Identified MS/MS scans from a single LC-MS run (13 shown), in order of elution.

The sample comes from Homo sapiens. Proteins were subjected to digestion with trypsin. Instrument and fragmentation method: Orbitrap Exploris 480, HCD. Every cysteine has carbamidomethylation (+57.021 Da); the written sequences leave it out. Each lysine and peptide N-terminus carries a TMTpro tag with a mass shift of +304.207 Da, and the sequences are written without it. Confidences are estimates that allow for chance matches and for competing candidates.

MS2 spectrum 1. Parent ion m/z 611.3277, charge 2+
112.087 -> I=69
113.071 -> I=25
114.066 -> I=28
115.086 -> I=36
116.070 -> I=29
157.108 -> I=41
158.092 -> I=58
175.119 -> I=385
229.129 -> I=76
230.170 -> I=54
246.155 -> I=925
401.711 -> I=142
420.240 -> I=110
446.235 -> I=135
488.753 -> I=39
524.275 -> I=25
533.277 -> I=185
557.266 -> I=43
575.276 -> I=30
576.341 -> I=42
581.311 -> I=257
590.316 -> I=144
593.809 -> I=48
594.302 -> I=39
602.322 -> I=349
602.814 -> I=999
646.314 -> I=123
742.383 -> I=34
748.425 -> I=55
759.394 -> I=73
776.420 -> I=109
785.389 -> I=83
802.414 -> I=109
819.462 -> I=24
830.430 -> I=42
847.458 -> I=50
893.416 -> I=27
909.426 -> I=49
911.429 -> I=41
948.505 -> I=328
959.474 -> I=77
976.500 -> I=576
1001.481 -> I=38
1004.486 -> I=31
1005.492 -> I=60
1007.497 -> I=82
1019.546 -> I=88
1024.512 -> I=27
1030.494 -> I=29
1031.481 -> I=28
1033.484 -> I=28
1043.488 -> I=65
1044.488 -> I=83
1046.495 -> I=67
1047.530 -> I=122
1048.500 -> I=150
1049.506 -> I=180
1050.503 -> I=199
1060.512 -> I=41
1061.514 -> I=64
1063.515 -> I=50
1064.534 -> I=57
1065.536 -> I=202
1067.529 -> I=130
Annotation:
112.087	imm R-NH3
157.108	y1-H2O
158.092	y1-NH3
175.119	y1
229.129	y2-NH3
246.155	y2
401.711	y7^2
420.240	b1
446.235	y4
488.753	b6^2
524.275	b7^2
557.266	y5-H2O
575.276	y5
576.341	b2
602.322	p-H2O^2
602.814	p-NH3^2
646.314	y6
748.425	a4
759.394	b4-NH3
776.420	b4
785.389	y7-NH3
802.414	y7
819.462	a5
830.430	b5-NH3
847.458	b5
948.505	a6
959.474	b6-NH3
976.500	b6
1019.546	a7
1047.530	b7
Possible peptides:
#1 DRAEAEAR (prob. 99%)

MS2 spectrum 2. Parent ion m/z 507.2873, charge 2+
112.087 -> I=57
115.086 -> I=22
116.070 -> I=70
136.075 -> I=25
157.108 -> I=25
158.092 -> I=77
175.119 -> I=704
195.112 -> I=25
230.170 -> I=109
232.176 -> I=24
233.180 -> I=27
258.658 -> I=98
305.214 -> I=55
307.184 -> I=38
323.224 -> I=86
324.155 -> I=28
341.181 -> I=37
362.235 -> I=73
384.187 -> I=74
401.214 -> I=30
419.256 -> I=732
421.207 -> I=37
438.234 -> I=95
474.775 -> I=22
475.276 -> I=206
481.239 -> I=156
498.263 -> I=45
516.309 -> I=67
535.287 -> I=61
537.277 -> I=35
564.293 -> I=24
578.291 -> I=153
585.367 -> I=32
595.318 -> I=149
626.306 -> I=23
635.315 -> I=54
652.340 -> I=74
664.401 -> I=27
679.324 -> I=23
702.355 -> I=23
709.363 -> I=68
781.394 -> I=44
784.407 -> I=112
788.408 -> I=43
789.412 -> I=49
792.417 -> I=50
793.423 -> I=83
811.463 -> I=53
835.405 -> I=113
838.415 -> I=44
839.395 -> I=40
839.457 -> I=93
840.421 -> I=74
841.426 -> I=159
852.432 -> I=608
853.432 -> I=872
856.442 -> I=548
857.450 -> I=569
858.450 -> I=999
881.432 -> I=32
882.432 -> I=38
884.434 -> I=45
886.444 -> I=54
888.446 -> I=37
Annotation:
112.087	imm R-NH3
157.108	y1-H2O
158.092	y1-NH3
175.119	y1
305.214	cleaved tag
324.155	int. PPE
362.235	b1
384.187	y3-NH3
401.214	y3
419.256	b2
421.207	int. PPPE
481.239	y4-NH3
498.263	y4
516.309	b3
578.291	y5-NH3
595.318	y5
635.315	y6-NH3
652.340	y6
811.463	a6
839.457	b6
Possible peptides:
#1 GGPPPER (prob. 95%)

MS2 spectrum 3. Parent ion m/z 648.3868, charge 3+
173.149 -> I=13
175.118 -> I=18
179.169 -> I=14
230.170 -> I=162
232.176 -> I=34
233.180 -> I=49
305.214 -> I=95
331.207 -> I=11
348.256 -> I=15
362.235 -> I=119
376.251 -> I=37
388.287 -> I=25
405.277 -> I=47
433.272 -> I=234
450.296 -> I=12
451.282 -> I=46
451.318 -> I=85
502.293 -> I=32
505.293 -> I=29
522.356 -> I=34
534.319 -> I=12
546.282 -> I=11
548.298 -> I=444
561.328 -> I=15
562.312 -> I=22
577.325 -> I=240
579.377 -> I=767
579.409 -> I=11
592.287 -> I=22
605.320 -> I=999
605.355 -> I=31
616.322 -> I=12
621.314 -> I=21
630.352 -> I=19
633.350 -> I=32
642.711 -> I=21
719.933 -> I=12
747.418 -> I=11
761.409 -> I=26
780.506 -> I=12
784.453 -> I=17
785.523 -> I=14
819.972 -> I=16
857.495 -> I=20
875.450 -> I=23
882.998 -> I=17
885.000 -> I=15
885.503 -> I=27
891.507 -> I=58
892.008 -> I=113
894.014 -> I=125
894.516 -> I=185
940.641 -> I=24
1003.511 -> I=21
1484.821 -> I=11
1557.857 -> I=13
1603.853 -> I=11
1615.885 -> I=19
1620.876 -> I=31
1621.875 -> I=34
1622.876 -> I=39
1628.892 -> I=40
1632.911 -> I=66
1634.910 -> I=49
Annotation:
305.214	cleaved tag
348.256	a1
376.251	b1
451.318	y1
505.293	b2
534.319	a3
562.312	b3
605.355	a4
633.350	b4
642.711	p-NH3^3
719.933	y8^2
761.409	b5
784.453	y9^2
875.450	b6
940.641	y3
1003.511	b7
Possible peptides:
#1 AEGAQNQGKK (prob. 90%)

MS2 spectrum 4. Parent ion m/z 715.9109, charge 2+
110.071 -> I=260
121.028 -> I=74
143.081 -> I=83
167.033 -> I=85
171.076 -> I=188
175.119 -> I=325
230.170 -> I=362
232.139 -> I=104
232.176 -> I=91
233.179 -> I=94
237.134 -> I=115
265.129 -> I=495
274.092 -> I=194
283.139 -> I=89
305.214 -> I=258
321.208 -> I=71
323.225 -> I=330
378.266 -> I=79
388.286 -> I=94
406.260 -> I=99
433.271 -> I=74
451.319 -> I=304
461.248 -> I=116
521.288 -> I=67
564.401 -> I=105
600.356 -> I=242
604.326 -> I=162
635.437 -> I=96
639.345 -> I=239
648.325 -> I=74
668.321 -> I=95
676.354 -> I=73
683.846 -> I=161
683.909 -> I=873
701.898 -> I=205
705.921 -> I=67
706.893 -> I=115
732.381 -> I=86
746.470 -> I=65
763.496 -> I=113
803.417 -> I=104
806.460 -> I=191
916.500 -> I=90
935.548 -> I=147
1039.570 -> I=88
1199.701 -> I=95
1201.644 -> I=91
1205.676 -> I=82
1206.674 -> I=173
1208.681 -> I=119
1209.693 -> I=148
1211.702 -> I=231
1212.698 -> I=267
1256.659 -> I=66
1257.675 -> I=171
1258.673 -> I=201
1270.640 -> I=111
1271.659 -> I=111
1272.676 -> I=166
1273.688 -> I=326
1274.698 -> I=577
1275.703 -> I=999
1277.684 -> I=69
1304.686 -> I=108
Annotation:
305.214	cleaved tag
378.266	a1
406.260	b1
451.319	y1
564.401	y2
604.326	b3-CH4SO
635.437	y3
668.321	b3
683.909	p-CH4SO^2
732.381	b4-CH4SO
746.470	y4-NH3
763.496	y4
803.417	b5-CH4SO
916.500	b6-CH4SO
Possible peptides:
#1 TM(ox)DQALK (prob. 90%)

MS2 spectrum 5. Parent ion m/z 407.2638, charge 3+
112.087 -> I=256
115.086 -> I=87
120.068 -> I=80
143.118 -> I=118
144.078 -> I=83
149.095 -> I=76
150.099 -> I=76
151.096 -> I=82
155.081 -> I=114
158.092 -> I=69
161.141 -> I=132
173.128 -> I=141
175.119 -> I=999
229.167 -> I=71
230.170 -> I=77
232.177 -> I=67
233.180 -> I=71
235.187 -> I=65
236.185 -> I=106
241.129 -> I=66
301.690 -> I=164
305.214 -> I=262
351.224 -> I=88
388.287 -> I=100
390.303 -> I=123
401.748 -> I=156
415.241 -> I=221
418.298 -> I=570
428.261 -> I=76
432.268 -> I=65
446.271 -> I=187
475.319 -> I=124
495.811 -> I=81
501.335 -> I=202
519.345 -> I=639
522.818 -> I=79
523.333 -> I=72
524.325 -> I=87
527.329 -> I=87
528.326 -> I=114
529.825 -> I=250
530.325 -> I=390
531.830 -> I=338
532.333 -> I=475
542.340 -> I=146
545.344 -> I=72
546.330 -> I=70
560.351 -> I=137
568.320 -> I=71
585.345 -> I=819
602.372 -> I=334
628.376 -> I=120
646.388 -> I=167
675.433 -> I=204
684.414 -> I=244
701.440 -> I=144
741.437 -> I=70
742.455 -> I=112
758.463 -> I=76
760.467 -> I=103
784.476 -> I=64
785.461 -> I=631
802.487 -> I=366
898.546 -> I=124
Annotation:
112.087	imm R-NH3
158.092	y1-NH3
175.119	y1
301.690	y5^2
305.214	cleaved tag
351.224	y6^2
390.303	a1
401.748	y7^2
415.241	y3-NH3
418.298	b1
428.261	int. GLTR
432.268	y3
501.335	b2-H2O
519.345	b2
523.333	b7^2
528.326	y4-NH3
585.345	y5-NH3
602.372	y5
675.433	b4
684.414	y6-NH3
701.440	y6
784.476	y7-H2O
785.461	y7-NH3
802.487	y7
Possible peptides:
#1 LTVGLTRR (prob. 99%)

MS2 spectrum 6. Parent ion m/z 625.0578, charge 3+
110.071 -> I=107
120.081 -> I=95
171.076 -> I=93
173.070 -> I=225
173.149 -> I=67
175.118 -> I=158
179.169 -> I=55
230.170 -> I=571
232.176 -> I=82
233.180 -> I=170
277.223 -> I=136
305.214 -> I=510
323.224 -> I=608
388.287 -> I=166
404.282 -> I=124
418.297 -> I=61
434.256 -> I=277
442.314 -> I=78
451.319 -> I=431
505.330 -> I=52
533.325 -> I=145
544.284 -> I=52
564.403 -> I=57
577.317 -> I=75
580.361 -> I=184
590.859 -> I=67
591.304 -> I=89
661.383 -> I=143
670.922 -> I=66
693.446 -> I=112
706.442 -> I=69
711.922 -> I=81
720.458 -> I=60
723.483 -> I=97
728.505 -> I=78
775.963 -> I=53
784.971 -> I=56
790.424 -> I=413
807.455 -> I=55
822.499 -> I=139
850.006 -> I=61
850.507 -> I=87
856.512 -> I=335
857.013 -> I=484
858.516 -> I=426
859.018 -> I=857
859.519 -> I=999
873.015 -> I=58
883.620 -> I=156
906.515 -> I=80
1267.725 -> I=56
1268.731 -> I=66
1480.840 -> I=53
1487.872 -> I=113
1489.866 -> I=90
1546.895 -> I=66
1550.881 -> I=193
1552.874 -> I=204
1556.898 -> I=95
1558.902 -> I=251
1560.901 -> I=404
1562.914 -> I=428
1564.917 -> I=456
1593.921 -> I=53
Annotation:
305.214	cleaved tag
434.256	b1
451.319	y1
505.330	a2
533.325	b2
580.361	y2
590.859	b5^2
661.383	b3
670.922	y6^2
693.446	y3
711.922	b7^2
720.458	y7^2
Possible peptides:
#1 EVQSKIEK (prob. 90%)

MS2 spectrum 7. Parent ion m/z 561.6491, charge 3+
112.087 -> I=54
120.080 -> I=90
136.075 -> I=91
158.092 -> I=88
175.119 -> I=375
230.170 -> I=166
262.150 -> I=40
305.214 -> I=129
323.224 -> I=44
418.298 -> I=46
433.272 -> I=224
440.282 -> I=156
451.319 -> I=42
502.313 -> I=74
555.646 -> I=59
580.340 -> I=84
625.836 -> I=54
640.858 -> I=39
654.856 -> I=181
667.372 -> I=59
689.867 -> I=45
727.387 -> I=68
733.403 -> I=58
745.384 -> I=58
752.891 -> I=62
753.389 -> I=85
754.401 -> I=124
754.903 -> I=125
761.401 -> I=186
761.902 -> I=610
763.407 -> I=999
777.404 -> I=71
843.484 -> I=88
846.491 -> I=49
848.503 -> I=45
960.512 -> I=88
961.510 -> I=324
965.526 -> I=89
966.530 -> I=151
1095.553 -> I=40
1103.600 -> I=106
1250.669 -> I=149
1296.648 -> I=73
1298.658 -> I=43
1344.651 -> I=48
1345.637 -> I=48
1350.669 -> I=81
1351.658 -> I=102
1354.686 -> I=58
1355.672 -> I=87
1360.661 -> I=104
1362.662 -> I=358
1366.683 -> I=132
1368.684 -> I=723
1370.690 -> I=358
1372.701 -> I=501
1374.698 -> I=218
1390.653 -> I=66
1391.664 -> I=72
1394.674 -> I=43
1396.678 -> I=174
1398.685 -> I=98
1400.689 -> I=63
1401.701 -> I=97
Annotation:
120.080	imm F
305.214	cleaved tag
433.272	b1
451.319	y1
555.646	p-H2O^3
580.340	b2
625.836	y8^2
1250.669	y8
Possible peptides:
#1 QFVEHASEK (prob. 85%)
#2 anything else (prob. 15%)

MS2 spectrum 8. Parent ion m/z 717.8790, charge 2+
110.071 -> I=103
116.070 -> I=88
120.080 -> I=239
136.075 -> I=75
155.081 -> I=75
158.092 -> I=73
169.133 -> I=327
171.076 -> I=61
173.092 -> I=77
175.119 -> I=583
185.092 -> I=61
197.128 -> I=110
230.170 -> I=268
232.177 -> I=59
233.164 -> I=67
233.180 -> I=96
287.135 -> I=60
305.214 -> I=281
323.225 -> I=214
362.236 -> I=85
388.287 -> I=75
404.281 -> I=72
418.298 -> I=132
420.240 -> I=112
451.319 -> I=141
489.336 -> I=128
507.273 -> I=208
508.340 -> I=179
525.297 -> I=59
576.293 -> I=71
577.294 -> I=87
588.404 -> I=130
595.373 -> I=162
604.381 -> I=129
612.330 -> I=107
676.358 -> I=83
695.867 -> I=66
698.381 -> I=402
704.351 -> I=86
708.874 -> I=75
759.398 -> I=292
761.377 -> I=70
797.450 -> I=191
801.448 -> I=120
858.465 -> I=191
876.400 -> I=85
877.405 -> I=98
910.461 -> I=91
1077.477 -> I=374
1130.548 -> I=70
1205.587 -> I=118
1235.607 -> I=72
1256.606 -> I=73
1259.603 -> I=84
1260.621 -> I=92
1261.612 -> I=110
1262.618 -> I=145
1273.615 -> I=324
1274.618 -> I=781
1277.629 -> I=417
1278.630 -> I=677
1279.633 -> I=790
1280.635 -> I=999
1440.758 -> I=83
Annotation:
120.080	imm F
136.075	imm Y
158.092	y1-NH3
175.119	y1
287.135	y2-NH3
305.214	cleaved tag
362.236	b1
525.297	b2
577.294	y5
612.330	b3
676.358	y6
708.874	p-H2O^2
759.398	b4
858.465	b5
910.461	y8
Possible peptides:
#1 GYSFVTTAER (prob. 99%)

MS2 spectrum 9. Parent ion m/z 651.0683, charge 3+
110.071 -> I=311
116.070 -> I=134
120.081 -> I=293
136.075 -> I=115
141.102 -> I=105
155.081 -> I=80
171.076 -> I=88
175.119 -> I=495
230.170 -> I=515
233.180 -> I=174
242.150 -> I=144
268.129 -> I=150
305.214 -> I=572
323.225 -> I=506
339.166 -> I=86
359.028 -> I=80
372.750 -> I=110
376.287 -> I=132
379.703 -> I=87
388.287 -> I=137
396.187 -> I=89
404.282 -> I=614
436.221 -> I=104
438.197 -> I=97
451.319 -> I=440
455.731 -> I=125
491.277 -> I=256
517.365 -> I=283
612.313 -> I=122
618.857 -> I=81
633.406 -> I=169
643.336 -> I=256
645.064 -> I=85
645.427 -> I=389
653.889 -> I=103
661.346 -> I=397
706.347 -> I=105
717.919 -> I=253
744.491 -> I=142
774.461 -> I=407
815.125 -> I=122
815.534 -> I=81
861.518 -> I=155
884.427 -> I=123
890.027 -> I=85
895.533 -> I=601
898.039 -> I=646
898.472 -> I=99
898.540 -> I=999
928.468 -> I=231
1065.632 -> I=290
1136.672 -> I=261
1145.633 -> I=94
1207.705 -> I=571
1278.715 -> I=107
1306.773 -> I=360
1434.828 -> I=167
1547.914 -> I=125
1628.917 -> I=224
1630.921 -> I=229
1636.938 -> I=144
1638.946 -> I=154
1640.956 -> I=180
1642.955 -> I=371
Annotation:
175.119	y1
242.150	int. VAA
305.214	cleaved tag
376.287	a1
404.282	b1
517.365	b2
645.064	p-H2O^3
645.427	b3
653.889	y10^2
717.919	y11^2
744.491	b4
774.461	y12^2
815.534	b5
1065.632	y7
1136.672	y8
1207.705	y9
1306.773	y10
1434.828	y11
1547.914	y12
Possible peptides:
#1 VIQVAAGSSNLKR (prob. 99%)

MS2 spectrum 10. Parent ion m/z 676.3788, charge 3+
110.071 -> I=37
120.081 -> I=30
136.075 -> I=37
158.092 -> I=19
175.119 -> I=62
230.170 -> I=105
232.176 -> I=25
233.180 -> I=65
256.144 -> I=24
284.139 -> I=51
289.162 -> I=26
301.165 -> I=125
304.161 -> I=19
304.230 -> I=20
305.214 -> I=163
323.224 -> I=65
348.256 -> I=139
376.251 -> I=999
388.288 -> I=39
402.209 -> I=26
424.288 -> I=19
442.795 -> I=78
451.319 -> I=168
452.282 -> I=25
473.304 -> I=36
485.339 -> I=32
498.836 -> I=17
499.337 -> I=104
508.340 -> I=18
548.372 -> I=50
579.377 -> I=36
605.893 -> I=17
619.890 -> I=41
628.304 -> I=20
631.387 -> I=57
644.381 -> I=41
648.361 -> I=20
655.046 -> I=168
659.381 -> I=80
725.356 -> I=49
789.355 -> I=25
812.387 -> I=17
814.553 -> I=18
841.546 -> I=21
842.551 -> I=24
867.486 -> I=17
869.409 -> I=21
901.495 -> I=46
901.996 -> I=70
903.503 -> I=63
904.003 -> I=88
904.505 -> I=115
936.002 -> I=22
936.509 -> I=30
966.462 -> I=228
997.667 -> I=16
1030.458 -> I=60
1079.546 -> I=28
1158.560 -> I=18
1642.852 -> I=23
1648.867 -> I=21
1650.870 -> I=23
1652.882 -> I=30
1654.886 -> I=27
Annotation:
120.081	imm F
158.092	y1-NH3
175.119	y1
305.214	cleaved tag
402.209	y4-CH4SO
424.288	a1
442.795	b2^2
452.282	b1
499.337	b3^2
619.890	b6^2
628.304	y6-CH4SO
655.046	p-CH4SO^3
725.356	y7-CH4SO
789.355	y7
812.387	y8-CH4SO
869.409	y9-CH4SO
966.462	y10-CH4SO
997.667	b3
1030.458	y10
1079.546	y11-CH4SO
Possible peptides:
#1 FKIPGSPPESM(ox)GR (prob. 90%)

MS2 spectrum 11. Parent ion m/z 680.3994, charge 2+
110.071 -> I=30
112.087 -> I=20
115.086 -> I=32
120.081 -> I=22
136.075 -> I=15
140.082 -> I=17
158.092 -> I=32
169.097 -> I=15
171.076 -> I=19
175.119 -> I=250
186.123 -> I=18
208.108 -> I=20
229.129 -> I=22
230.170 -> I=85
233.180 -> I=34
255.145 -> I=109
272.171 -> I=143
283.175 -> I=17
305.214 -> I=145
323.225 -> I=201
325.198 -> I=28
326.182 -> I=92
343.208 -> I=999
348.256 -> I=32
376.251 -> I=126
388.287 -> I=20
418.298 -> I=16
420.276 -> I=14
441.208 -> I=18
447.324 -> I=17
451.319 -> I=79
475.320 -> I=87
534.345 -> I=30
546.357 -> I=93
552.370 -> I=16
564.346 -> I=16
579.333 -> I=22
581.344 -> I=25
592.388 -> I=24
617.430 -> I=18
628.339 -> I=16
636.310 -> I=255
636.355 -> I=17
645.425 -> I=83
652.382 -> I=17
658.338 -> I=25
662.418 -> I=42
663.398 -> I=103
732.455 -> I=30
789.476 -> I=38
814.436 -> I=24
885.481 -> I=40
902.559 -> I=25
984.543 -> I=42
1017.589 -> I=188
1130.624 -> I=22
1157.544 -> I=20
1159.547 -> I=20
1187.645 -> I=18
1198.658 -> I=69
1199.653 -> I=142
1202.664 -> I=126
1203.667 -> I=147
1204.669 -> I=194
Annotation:
112.087	imm R-NH3
158.092	y1-NH3
169.097	int. PA
175.119	y1
229.129	y2-NH3
305.214	cleaved tag
325.198	y3-H2O
326.182	y3-NH3
343.208	y3
348.256	a1
376.251	b1
441.208	y4-NH3
447.324	a2
475.320	b2
546.357	b3
617.430	a4
628.339	y6
645.425	b4
732.455	b5
789.476	b6
814.436	y8
885.481	y9
902.559	b7
984.543	y10
1017.589	b8
Possible peptides:
#1 AVAVSGLDPAR (prob. 99%)

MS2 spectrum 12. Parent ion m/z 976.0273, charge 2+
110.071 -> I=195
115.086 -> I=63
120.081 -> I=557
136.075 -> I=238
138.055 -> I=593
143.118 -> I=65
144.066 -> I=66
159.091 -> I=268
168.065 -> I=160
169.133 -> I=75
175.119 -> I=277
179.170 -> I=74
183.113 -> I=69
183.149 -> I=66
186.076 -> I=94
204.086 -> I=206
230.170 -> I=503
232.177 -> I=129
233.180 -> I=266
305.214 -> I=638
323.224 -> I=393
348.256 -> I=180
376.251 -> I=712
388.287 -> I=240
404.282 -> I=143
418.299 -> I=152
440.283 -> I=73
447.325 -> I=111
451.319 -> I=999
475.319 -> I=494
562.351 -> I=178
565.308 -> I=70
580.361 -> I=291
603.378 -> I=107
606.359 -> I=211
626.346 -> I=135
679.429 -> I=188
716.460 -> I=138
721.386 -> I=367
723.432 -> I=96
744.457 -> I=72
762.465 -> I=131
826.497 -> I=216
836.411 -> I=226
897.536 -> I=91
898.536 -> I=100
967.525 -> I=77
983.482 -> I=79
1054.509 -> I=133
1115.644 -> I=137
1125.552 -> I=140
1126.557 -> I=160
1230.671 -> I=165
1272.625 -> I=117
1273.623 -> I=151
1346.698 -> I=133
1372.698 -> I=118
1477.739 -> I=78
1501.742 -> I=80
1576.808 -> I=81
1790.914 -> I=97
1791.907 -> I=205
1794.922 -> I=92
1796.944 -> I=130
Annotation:
120.081	imm F
305.214	cleaved tag
348.256	a1
376.251	b1
447.325	a2
451.319	y1
475.319	b2
562.351	y2-H2O
580.361	y2
606.359	b3
679.429	y3
721.386	b4
826.497	y4
836.411	b5
897.536	y5
898.536	y5 13C
983.482	b6
1054.509	b7
1115.644	y7
1125.552	b8
1126.557	b8 13C
1230.671	y8
1272.625	b9
1273.623	b9 13C
Possible peptides:
#1 AVMDDFAAFVEK (prob. 99%)

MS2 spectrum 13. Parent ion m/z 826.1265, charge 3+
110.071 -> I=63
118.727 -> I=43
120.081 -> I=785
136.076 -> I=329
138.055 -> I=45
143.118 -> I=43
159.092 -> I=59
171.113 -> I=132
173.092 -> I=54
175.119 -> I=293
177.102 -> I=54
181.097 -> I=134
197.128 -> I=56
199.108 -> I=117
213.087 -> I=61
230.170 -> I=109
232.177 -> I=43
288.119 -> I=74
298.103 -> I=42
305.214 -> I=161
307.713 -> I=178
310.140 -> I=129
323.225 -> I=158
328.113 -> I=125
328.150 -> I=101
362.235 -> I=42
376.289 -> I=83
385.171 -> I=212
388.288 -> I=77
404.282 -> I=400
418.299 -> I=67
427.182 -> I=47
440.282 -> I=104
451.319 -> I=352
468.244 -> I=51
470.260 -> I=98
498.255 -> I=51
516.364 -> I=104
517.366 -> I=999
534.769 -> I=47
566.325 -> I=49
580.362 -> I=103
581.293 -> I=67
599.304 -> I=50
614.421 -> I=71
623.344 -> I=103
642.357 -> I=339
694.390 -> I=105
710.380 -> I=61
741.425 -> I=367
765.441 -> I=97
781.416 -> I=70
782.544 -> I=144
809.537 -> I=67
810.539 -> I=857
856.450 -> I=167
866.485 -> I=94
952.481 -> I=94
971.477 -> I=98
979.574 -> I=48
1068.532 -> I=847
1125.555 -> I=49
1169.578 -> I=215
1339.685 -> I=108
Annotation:
143.118	int. GL-CO
171.113	int. GL
175.119	y1
181.097	y3^2
197.128	int. PV
199.108	int. PT
213.087	int. PD
288.119	int. TEG
305.214	cleaved tag
310.140	int. PTE-H2O
328.113	int. PDD
328.150	int. PTE
376.289	a1
385.171	int. PTEG
404.282	b1
427.182	int. PDDV
468.244	int. PALAD
498.255	int. PTEGL
517.366	b2
534.769	y10^2
581.293	int. PVPTEG
599.304	int. PTEGLT
614.421	b3
642.357	y6
741.425	y7
782.544	a5
810.539	b5
856.450	y8
971.477	y9
1068.532	y10
1169.578	y11
1339.685	y13
Possible peptides:
#1 VLPPVPTEGLTPDDVPALADR (prob. 99%)